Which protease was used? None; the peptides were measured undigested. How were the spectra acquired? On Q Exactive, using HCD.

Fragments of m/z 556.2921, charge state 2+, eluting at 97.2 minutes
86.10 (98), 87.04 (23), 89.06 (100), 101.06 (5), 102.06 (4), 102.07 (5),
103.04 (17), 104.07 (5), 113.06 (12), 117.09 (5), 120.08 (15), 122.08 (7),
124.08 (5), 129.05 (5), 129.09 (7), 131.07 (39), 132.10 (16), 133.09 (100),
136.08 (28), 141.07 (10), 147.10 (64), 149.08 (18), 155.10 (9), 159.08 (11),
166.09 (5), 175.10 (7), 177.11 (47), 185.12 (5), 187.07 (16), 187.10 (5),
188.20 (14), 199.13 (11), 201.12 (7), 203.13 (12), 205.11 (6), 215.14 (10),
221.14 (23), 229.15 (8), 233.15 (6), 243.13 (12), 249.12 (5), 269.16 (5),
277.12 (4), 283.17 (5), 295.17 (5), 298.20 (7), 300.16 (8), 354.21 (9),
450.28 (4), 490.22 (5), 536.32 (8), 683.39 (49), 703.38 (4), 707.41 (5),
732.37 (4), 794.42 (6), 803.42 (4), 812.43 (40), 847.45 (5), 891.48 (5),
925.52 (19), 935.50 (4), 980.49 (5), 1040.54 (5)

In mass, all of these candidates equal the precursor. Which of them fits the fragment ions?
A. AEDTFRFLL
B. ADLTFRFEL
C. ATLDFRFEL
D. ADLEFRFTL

Option D. How many b and y ions does each candidate match? 3 for A, 7 for B, 3 for C and 11 for D.

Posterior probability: 99%
Peak annotations:
  86.10 Imm-L/I
  102.06 Imm-E
  120.08 Imm-F
  132.10 y1
  159.08 a2
  187.07 b2
  215.14 y2-H2O
  233.15 y2
  300.16 b3
  536.32 y4
  683.39 y5
  732.37 b6
  794.42 y6-H2O
  812.43 y6
  925.52 y7
  980.49 b8
  1040.54 y8